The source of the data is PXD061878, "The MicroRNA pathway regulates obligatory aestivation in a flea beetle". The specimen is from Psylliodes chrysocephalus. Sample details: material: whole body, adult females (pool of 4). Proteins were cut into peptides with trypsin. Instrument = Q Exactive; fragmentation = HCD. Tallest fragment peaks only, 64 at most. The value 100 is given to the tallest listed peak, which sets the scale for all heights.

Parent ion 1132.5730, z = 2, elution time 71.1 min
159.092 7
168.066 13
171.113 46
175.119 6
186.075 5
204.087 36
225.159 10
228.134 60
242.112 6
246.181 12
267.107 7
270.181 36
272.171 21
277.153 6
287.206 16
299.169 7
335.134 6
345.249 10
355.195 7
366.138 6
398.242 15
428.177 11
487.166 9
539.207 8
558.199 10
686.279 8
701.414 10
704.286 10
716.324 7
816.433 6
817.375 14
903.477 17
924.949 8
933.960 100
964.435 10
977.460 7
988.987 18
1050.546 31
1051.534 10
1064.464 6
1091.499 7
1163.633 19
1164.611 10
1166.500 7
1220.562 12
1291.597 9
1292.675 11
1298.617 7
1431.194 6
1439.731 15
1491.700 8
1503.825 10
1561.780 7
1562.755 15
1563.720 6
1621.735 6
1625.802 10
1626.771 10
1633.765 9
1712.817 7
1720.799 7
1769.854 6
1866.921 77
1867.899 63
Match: AVVQPGSGEFEIFSDNELVVK, high, 99%
Calculated monoisotopic mass: 2263.1372 Da
Precursor error: -2.6 ppm
Cleavages seen: 15 of 20
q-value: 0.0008
Source protein: Uncharacterized protein (PSYICH_LOCUS14928, A0A9P0GMS7)
Position in protein: 920-940
Precursor neutral mass: 2263.131 Da
Order taken from the database: A1-V2, G8-E9, N16-L18, V20-K21
Marked peaks: b2 = 171.113, internal VQ = 228.134, internal PGS = 242.112, y2 = 246.181, b3 = 270.181, y3 = 345.249, b4 = 398.242, internal PGSGE = 428.177, y6 = 701.414, y7 = 816.433, y8 = 903.477, y17-H2O(2+) = 924.949, y17(2+) = 933.960, y18-H2O(2+) = 988.987, y9 = 1050.546, y10 = 1163.633, y11 = 1292.675, y12 = 1439.731, b15 = 1563.720, y14 = 1625.802, y15 = 1712.817, y16 = 1769.854, y17 = 1866.921